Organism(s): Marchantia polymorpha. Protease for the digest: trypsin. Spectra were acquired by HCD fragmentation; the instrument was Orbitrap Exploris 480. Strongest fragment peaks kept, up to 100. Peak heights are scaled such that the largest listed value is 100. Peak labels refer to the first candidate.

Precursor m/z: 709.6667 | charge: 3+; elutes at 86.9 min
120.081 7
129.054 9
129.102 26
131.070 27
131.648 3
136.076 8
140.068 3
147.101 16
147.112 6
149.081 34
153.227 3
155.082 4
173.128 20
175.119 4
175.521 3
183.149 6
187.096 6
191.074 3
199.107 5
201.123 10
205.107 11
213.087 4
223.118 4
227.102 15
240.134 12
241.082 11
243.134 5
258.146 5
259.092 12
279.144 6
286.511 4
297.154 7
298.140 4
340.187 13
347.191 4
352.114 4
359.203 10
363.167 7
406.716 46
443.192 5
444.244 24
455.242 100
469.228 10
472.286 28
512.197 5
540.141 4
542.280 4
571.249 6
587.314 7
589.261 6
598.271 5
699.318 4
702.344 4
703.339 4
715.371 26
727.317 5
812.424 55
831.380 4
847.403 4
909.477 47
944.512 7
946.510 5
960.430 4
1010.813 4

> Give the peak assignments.
175.119: y1, 359.203: y3, 472.286: y4, 587.314: y5, 715.371: y7, 812.424: y8, 406.716: y8^2+, 909.477: y9, 455.242: y9^2+, 363.167: b3, 589.261: b5, 702.344: b6, 831.380: b7, 960.430: b8, 443.192: b4-17, 571.249: b5-18, 155.082: internal PG, 199.107: internal PE-28, 227.102: internal PE, 241.082: internal EE-18, 243.134: internal EL, 259.092: internal EE, 340.187: internal PEL, 469.228: internal PELE, 598.271: internal PELEE, 727.317: internal PELEEE, 120.081: imm(F)

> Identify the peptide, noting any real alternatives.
{"QSFPELEEEEPPGADLPSR": "secure"}

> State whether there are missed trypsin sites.
Zero missed sites.

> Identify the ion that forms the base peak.
Peak m/z 455.242 -> y9^2+: the last 9 residues (PPGADLPSR), charge 2+.

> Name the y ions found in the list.
y1, y3, y4, y5, y7, y8 and y9.